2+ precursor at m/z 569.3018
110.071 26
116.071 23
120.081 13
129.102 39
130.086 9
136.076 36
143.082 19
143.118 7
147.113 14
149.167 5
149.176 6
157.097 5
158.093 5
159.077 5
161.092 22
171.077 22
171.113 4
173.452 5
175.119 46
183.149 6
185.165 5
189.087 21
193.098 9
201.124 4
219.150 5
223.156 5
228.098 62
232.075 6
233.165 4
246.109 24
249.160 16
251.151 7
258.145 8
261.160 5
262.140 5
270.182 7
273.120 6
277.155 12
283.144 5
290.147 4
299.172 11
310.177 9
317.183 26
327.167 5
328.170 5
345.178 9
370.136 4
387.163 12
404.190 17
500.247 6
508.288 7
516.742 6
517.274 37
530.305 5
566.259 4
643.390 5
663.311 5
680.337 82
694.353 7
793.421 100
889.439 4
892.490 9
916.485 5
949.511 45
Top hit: STGVLYLNDR
P(correct): 99%
Formula: C49H80N14O17
Precursor mass error: +5.7 ppm
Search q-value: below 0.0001
Protein: Outer membrane autotransporter barrel domain protein (HMPREF0397_1639, D5REK4)
Order not shown by the fragments: S1-T2
Matched peaks:
* 793.421 = y6
* 680.337 = y5
* 228.098 = b3-H2O
* 175.119 = y1
* 949.511 = y8
* 129.102 = int GV-CO
* 517.274 = y4
* 136.076 = imm Y
* 317.183 = a4
* 246.109 = b3
* 171.077 = b2-H2O
* 161.092 = a2
* 189.087 = b2
* 404.190 = y3
* 249.160 = int LY-CO
* 387.163 = y3-NH3
* 277.155 = int LY
* 892.490 = y7
* 345.178 = b4
* 258.145 = int TGV
* 270.182 = int GVL
* 500.247 = y4-NH3
* 273.120 = y2-NH3
* 159.077 = int TG
* 158.093 = y1-NH3
* 663.311 = y5-NH3
* 157.097 = int GV
* 327.167 = b4-H2O
* 290.147 = y2

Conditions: Biological source: Fusobacterium nucleatum subsp. nucleatum ATCC 23726. Recorded for this sample: strain: ATCC 23726; material: cells; genome: NZ_CP028109.1. Proteolysis was carried out with trypsin. MS2 spectra: HCD, acquired on Orbitrap Fusion.